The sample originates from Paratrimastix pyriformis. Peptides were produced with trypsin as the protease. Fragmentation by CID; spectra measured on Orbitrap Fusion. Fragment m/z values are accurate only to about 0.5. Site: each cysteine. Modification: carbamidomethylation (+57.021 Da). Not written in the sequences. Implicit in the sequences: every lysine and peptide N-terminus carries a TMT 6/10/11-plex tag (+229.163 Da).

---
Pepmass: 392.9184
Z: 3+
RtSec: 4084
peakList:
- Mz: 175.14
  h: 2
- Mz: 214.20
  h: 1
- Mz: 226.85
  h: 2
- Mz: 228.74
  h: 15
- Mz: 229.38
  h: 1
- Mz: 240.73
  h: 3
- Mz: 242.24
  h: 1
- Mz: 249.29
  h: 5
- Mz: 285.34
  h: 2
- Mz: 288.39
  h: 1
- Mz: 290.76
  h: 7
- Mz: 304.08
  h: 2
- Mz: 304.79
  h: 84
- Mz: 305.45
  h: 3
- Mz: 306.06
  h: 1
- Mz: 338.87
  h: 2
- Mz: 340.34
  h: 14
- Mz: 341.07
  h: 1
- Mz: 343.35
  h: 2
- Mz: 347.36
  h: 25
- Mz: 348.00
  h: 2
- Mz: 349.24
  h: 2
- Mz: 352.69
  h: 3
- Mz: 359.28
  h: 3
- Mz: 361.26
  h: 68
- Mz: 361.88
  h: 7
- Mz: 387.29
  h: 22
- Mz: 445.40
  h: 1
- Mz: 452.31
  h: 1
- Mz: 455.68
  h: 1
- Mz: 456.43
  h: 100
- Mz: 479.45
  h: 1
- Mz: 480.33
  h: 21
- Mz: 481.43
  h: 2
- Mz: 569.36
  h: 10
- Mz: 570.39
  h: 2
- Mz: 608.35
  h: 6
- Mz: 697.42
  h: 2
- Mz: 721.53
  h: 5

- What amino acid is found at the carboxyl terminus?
  Arginine, written R.

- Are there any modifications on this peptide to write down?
  No reportable modification.

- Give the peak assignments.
  y3 at 359.28 | y4 at 456.43 | y4++ at 228.74 | y5 at 569.36 | y6++ at 349.24 | b1 at 343.35 | b2 at 480.33 | b2++ at 240.73 | b3 at 608.35 | b3++ at 304.79 | b4 at 721.53 | b4++ at 361.26 | y6-H2O++ at 340.34 | prec-H2O+++ at 387.29 | b2 13C at 481.43 | y5 13C at 570.39

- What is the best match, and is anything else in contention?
  LHQLPALR
Confidence in the match: 0.99

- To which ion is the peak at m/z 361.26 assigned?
  The peak at m/z 361.26 is the ion b4++, which here means the first 4 residues (LHQL), charge 2+.

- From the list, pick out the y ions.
  y3, y4, y5 and y6.